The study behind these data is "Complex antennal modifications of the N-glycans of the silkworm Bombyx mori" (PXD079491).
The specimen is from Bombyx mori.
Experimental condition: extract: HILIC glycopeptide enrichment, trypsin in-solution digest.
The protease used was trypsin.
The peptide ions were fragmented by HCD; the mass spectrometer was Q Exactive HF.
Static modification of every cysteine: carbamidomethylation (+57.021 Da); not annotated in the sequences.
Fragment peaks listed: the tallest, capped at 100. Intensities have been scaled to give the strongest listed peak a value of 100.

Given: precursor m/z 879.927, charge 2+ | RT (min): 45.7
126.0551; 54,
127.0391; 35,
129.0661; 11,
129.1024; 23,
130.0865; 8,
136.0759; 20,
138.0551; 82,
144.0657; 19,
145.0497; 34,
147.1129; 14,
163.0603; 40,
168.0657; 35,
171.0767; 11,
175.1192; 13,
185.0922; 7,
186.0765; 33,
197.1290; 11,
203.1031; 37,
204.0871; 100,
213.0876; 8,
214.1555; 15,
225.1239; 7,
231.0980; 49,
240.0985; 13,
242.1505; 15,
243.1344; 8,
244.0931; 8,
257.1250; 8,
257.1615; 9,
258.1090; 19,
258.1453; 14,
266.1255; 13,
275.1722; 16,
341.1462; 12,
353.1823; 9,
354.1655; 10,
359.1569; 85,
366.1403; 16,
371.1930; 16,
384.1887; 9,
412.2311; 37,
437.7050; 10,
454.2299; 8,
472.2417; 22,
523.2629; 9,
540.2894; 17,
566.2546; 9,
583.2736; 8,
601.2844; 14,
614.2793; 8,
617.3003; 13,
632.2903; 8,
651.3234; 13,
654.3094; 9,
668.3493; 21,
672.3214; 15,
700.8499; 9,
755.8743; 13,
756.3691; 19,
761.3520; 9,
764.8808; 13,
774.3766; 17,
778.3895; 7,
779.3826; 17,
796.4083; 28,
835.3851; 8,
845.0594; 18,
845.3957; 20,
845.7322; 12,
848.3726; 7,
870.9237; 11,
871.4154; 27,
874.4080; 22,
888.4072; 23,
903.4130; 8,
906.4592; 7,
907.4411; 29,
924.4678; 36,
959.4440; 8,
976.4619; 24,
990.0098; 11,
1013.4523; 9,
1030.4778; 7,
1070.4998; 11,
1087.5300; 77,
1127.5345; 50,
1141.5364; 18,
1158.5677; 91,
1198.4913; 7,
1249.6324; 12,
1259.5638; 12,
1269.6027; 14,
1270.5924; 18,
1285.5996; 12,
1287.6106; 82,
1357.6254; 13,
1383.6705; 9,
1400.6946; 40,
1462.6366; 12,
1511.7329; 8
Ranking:
1) TEQLEAYQQQQHQK (prob. 0.99)
Chemical formula: C74H115N23O27
Calculated mass: 1757.8333 Da
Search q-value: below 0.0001
From protein: KETTIN (Bmkettin, Q8T103)
Location: 884-897
Species: Bombyx mori
Precursor neutral mass: 1757.839 Da
Residues whose order the peaks leave open: T1-E2
Marked peaks:
* 147.1129 = y1
* 275.1722 = y2
* 412.2311 = y3
* 540.2894 = y4
* 668.3493 = y5
* 796.4083 = y6
* 924.4678 = y7
* 1087.5300 = y8
* 1158.5677 = y9
* 1287.6106 = y10
* 1400.6946 = y11
* 700.8499 = y11^2
* 764.8808 = y12^2
* 231.0980 = b2
* 359.1569 = b3
* 472.2417 = b4
* 601.2844 = b5
* 672.3214 = b6
* 835.3851 = b7
* 129.1024 = y1-18
* 130.0865 = y1-17
* 257.1615 = y2-18
* 258.1453 = y2-17
* 523.2629 = y4-17
* 651.3234 = y5-17
* 779.3826 = y6-17
* 907.4411 = y7-17
* 1070.4998 = y8-17
* 1141.5364 = y9-17
* 1269.6027 = y10-18
* 1270.5924 = y10-17
* 1383.6705 = y11-17
* 1511.7329 = y12-17
* 755.8743 = y12-18^2
* 756.3691 = y12-17^2
* 213.0876 = b2-18
* 341.1462 = b3-18
* 454.2299 = b4-18
* 583.2736 = b5-18
* 654.3094 = b6-18
* 203.1031 = a2
* 870.9237 = parent-18^2
* 871.4154 = parent-17^2
* 214.1555 = int. QL-28
* 225.1239 = int. LE-18
* 240.0985 = int. EQ-18
* 242.1505 = int. QL
* 243.1344 = int. LE
* 257.1250 = int. QQ
* 258.1090 = int. EQ
* 266.1255 = int. QH
* 353.1823 = int. EQL-18
* 371.1930 = int. EQL
* 136.0759 = Imm-Y